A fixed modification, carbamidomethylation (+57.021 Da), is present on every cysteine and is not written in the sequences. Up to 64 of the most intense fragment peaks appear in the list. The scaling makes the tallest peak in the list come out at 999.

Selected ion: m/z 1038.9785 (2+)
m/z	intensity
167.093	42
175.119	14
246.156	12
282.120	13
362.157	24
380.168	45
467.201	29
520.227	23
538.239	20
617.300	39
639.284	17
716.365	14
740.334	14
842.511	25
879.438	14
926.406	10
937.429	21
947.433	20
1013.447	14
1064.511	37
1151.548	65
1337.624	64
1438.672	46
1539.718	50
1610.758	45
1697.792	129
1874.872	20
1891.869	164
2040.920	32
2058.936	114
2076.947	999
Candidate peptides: {"NAAP(ox)ATGAGASAGGGSASASDLGSR": 0.30, "none of these": 0.70}
Neutral mass: 2075.942 Da
Explained peaks: 175.12 y1; 617.30 y6-NH3; 937.43 y23-H2O++; 1013.45 b13; 1064.51 y12; 1874.87 y23-NH3; 1891.87 y23; 2076.95 p

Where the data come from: Sample origin: Pseudomonas aeruginosa BWHPSA046. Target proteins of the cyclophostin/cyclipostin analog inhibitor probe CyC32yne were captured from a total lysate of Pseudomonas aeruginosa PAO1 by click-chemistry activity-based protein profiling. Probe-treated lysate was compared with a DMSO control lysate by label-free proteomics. Experimental condition: strain: PAO1; material: total cell lysate; extract: streptavidin enrichment of desthiobiotin-clicked proteins. Enzyme: trypsin. Data were collected on Q Exactive Plus. Fragment peaks have been charge-reduced to 1+ wherever their charge could be determined.